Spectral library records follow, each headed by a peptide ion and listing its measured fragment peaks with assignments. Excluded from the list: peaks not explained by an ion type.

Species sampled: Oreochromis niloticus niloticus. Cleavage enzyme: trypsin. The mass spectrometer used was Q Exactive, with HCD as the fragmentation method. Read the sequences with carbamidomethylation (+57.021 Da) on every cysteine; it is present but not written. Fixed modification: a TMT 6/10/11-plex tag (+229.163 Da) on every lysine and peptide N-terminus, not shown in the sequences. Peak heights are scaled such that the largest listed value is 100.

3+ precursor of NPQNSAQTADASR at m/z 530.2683
344.214:100 b1
230.171:65 intact tag
333.189:50 y3
175.119:43 y1
569.325:43 b3
620.301:40 y6
748.360:28 y7
101.072:23 immonium Q
519.253:23 y5
683.371:20 b4
448.216:18 y4
731.335:18 y7-17
158.093:16 y1-17
226.119:15 internal PQ
770.402:11 b5
752.391:11 b5-18
730.350:11 y7-18
819.398:11 y8
541.331:10 a3
112.087:9 immonium R-17
245.125:9 y2-17
365.679:8 y7-18(2+)
Conf.: firm, 99%

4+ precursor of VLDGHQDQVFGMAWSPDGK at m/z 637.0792
159.092:100 immonium W
561.791:92 b8(2+)
433.297:74 y2
645.377:68 y4
230.170:62 intact tag
713.370:52 b11(2+)
548.326:51 y3
110.071:51 immonium H
323.192:46 y4(2+)
611.325:45 b9(2+)
120.081:43 immonium F
497.761:38 b7(2+)
376.275:37 y1
557.349:18 b3
104.053:17 immonium M
185.092:15 internal SP
101.071:13 immonium Q
732.409:13 y5
213.087:12 internal PD
440.248:12 b6(2+)
751.430:12 b5
684.860:11 b10(2+)
157.097:10 internal SP-28
614.371:8 b4
602.320:7 b9-18(2+)
553.282:7 b8-17(2+)
Conf.: firm, 99%

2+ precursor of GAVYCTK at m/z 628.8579
230.171:100 intact tag
358.230:33 b2
457.299:31 b3
376.277:26 y1
800.420:20 y4
637.354:19 y3
330.234:16 a2
620.362:15 b4
429.303:13 a3
287.192:12 b1
136.076:12 immonium Y
477.329:11 y2
780.392:9 b5
899.483:7 y5
259.197:7 a1
970.526:5 y6
752.399:5 a5
881.439:4 b6
Conf.: firm, 99%

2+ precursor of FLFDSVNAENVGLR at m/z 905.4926
230.171:100 intact tag
377.239:69 b1
1058.562:54 y10
490.324:39 b2
175.119:38 y1
752.417:36 b4
1433.741:22 y13
349.244:19 a1
1321.664:18 y12+i
158.093:16 y1-17
558.338:15 y5
1320.652:13 y12
637.394:13 b3
120.081:13 immonium F
1173.583:13 y11
839.455:13 b5
896.982:12 p-17(2+)
462.330:9 a2
1052.559:9 b7
938.520:9 b6
1123.597:5 b8
214.119:5 internal VN
1253.651:4 b9+i
328.200:4 y3-17
1252.638:4 b9
Conf.: firm, 99%

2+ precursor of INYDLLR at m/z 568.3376
230.171:100 intact tag
175.119:82 y1
735.390:52 b4
401.288:44 y3
343.255:17 b1
848.473:17 b5
136.076:16 immonium Y
158.093:15 y1-17
457.298:13 b2
315.260:13 a1
112.087:10 immonium R-17
271.177:10 y2-17
Conf.: good, 95%